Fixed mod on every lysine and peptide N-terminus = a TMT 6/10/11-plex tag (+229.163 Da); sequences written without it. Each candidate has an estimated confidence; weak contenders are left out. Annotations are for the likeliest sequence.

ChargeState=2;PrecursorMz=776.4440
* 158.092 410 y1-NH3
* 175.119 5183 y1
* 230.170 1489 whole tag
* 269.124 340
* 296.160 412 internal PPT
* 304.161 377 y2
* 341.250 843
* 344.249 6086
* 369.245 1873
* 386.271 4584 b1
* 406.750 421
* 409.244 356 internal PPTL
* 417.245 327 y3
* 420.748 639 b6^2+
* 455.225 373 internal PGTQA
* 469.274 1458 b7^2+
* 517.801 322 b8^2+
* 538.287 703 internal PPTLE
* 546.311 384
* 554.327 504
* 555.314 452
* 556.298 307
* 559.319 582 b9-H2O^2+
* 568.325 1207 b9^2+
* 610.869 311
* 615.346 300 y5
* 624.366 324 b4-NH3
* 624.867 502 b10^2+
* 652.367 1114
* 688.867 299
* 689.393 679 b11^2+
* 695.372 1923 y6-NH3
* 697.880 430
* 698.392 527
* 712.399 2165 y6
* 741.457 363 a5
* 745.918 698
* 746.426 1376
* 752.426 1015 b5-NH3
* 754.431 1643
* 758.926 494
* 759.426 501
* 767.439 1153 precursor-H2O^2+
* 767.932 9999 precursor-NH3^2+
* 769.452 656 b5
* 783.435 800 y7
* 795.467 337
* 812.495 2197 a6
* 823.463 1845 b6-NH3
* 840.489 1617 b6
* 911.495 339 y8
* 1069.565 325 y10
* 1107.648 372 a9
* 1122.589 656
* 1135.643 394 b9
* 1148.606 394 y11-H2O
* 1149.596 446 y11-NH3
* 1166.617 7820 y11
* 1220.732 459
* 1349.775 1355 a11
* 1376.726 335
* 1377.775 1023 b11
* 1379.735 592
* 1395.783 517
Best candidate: RPGTQAPPTLER
Estimated confidence: 99%
Mods: only the fixed ones | Formula: C64[13C]4H115N20[15N]O20 | Explained intensity: 72% | Bonds covered: 10 of 11 | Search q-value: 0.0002 | Stretches of unproven order: G3-T4

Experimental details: The biological source of the sample is Drosophila melanogaster. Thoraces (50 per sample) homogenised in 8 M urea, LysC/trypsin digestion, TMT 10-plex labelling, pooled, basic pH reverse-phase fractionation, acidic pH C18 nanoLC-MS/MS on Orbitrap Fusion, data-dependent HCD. Conditions of this sample: run type: fraction series; strain: w1118; material: thorax (skeletal muscle), male; mixed conditions: age 1 week and 8 weeks; fraction: 9. The protease here was trypsin. Mass spectrometer Orbitrap Fusion, fragmentation HCD.